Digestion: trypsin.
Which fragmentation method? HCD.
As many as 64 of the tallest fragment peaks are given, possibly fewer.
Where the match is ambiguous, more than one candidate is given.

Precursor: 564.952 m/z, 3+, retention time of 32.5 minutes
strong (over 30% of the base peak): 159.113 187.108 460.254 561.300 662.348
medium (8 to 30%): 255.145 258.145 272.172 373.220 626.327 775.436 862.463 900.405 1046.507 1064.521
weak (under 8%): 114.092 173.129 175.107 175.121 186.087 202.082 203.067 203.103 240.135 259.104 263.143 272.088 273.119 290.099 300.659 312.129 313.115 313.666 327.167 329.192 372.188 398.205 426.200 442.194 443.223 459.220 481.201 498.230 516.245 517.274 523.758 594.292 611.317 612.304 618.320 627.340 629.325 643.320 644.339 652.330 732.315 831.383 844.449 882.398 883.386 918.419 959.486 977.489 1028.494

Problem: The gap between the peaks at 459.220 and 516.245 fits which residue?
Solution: For a gap of 57.025, the match is glycine (G), with residue mass 57.021.

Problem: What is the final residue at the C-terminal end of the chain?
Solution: R (arginine).

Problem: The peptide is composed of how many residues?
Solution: The peptide is 17 residues long.

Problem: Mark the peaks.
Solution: 175.121 y1; 272.172 y2; 373.220 y3; 460.254 y4; 561.300 y5; 662.348 y6; 775.436 y7; 862.463 y8; 977.489 y9; 1064.521 y10; 187.108 b2; 258.145 b3; 372.188 b4; 459.220 b5; 516.245 b6; 629.325 b7; 831.383 b9; 918.419 b10; 255.145 y2-NH3; 443.223 y4-NH3; 644.339 y6-H2O; 844.449 y8-H2O; 959.486 y9-H2O; 1046.507 y10-H2O; 523.758 y10-H2O++; 652.330 y13-H2O++; 240.135 b3-H2O; 442.194 b5-NH3; 498.230 b6-H2O; 611.317 b7-H2O; 612.304 b7-NH3; 900.405 b10-H2O; 159.113 a2; 175.107 internal-TT-CO; 186.087 internal-AN; 202.082 internal-NS; 203.067 internal-SD; 203.103 internal-TT; 259.104 internal-NSG; 272.088 internal-SDS-H2O; 273.119 internal-ANS; 290.099 internal-SDS

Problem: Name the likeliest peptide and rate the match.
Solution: {"SVANSGLSDSLTTSTPR": "99%"}

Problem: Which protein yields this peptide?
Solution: STE20-related kinase adapter protein alpha (STRADA, Q7RTN6), residues 317 to 333.